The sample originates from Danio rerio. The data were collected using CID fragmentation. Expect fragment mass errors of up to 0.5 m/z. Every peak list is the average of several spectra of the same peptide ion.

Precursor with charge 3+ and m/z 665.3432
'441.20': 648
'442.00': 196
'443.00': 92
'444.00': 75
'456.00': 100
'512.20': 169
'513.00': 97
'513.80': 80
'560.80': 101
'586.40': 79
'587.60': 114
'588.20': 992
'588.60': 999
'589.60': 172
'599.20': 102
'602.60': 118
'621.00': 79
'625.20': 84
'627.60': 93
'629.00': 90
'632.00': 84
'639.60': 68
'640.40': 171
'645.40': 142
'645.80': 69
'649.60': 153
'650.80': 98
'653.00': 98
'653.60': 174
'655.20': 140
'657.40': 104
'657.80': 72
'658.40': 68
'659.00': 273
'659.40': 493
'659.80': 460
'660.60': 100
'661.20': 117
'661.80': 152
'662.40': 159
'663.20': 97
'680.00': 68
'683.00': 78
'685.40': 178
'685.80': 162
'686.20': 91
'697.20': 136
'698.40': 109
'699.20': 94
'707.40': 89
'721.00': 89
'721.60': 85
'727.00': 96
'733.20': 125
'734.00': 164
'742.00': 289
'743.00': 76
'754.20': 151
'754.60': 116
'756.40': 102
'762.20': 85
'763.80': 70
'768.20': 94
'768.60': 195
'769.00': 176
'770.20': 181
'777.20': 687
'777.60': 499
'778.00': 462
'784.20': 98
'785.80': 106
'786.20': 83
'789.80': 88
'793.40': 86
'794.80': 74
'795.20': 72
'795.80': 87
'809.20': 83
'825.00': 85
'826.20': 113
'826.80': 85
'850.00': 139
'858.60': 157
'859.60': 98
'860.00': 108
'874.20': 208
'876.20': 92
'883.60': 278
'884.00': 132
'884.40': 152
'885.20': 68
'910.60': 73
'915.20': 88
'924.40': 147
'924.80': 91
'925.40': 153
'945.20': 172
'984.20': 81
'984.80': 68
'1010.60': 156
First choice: DLNLQIEALTEELAYMK - 99%
Calculated mass: 1993.0078 Da
Share of listed intensity explained: 20%
Backbone bonds with an ion: 6 of 16
Fragment assignments: y3 441.20, y4 512.20, y5 625.20, y11++ 649.60, b9 1010.60, b11++ 621.00, b12++ 685.40, b13++ 742.00, b14++ 777.20, y15++ or y7 883.60, precursor-H2O+++ 659.40